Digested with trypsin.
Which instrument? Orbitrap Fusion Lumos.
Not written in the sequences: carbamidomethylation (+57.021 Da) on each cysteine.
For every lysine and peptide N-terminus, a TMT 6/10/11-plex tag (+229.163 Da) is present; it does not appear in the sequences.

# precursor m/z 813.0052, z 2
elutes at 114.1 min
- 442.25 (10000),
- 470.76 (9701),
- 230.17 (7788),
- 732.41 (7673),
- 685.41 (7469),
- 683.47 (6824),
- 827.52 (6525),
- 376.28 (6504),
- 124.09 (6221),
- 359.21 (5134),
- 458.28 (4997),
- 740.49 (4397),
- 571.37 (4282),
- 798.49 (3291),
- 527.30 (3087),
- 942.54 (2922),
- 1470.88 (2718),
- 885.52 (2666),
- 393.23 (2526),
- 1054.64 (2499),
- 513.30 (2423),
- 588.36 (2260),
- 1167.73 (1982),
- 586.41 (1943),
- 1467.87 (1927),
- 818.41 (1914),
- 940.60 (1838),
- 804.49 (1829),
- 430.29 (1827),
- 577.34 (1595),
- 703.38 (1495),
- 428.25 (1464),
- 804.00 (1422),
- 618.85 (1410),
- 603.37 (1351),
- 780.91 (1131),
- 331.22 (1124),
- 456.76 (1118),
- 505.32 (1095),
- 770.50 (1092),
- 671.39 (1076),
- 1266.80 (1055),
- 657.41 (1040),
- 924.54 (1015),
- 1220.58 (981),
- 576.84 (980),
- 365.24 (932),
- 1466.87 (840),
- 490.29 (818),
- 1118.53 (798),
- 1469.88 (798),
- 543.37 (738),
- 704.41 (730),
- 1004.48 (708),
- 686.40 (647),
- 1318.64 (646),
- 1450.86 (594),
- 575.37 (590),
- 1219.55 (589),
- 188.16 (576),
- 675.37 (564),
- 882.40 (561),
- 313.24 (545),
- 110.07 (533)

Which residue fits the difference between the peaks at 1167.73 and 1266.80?
Taking the difference yields 99.07, in agreement with valine (V), residue mass 99.07.

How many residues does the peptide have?
Number of residues: 11.

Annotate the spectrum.
whole tag 230.17
b4 685.41
y4 683.47
y6 827.52
y1 376.28
b1 359.21
b2 458.28
y5 740.49
b3 571.37
b5 798.49
b7 942.54
b6 885.52
y8 1054.64
y9 1167.73
y3 586.41
y7 940.60
precursor-NH3(2+) 804.49
a2 430.29
int. LNIS 428.25
precursor-H2O(2+) 804.00
a1 331.22
a5 770.50
y10 1266.80
a4 657.41
b7-H2O 924.54
a3 543.37

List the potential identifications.
EVLNISGPPLK 99%

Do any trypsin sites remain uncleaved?
Missed cleavages: none.

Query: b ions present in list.
b1, b2, b3, b4, b5, b6 and b7.

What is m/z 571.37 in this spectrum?
m/z 571.37: b3, the first 3 residues (EVL), charge 1+.

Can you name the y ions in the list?
y1, y3, y4, y5, y6, y7, y8, y9 and y10.